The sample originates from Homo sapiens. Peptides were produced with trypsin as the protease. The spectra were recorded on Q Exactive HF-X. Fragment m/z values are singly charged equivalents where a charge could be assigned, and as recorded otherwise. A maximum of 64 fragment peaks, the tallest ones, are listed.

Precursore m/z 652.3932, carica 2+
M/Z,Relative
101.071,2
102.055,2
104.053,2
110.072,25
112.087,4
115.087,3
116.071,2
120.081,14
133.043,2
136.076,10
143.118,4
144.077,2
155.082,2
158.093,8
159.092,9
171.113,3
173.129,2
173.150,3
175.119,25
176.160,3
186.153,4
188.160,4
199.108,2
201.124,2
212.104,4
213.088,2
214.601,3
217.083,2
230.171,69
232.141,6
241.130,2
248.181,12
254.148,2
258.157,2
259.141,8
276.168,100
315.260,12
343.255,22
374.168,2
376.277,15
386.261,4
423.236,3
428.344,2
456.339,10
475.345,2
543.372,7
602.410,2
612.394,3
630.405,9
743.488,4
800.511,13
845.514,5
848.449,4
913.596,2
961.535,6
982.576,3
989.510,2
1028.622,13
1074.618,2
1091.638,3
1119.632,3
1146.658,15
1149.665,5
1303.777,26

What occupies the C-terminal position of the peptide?
R, arginine.

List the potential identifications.
* (tmt)-LLSSLGIDTR (high)

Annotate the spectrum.
y2 (276.17), cleaved tag (230.17), p (1303.78), y1 (175.12), b1 (343.26), b6 (800.51), b8 (1028.62), a1 (315.26), b2 (456.34), b4 (630.41), y1-NH3 (158.09), y2-NH3 (259.14), b3 (543.37), y9 (961.54), y8 (848.45), imm(R-NH3) (112.09), int(LG-CO) (143.12), b5 (743.49), b4-H2O (612.39), int(LG) (171.11), y3-NH3 (374.17), b7 (913.60), int(LS) (201.12), a2 (428.34), int(LS-CO) (173.13), a4 (602.41), y2-H2O (258.16), int(DT) (217.08)

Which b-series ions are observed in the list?
b1, b2, b3, b4, b5, b6, b7 and b8.

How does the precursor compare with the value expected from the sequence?
Expected m/z 652.3928; deviation +0.6 ppm.